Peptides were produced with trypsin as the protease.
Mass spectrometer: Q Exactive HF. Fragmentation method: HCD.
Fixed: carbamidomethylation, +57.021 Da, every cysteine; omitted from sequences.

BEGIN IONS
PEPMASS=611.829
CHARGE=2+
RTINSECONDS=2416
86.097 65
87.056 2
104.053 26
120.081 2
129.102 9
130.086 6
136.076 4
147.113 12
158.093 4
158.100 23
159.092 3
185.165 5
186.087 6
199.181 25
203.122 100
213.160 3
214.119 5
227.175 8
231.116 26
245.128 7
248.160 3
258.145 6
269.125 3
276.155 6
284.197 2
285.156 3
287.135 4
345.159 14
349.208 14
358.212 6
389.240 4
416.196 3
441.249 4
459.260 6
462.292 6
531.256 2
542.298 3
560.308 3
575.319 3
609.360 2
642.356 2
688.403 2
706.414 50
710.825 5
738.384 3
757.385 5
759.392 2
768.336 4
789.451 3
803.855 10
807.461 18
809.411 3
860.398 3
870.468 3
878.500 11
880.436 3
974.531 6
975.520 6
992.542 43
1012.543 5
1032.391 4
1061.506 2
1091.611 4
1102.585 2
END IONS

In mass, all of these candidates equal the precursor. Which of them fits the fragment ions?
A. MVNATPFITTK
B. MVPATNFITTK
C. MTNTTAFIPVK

Answer: A
b and y ions matched to peaks: 13 for A, 8 for B and 3 for C.

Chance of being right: 99%
Assigned peaks: 86.097 imm(L/I) | 87.056 imm(N) | 104.053 imm(M) | 120.081 imm(F) | 129.102 y1-H2O | 130.086 y1-NH3 | 147.113 y1 | 158.093 int NA-CO | 186.087 int NA | 203.122 a2 | 214.119 int VN | 231.116 b2 | 245.128 int PF | 248.160 y2 | 269.125 int NAT-H2O | 285.156 int VNA | 287.135 int NAT | 345.159 b3 | 349.208 y3 | 358.212 int PFI | 416.196 b4 | 459.260 int TPFI | 462.292 y4 | 560.308 int PFITT | 609.360 y5 | 688.403 y6-H2O | 706.414 y6 | 789.451 y7-H2O | 807.461 y7 | 878.500 y8 | 974.531 y9-H2O | 975.520 y9-NH3 | 992.542 y9 | 1091.611 y10
Probable co-eluting peptide: ILADTEEDHAYWLEK, charge 3, m/z 611.63; its peaks: 227.175 b2 | 276.155 y2 | 389.240 y3 | 575.319 y4 | 738.384 y5 | 1061.506 y8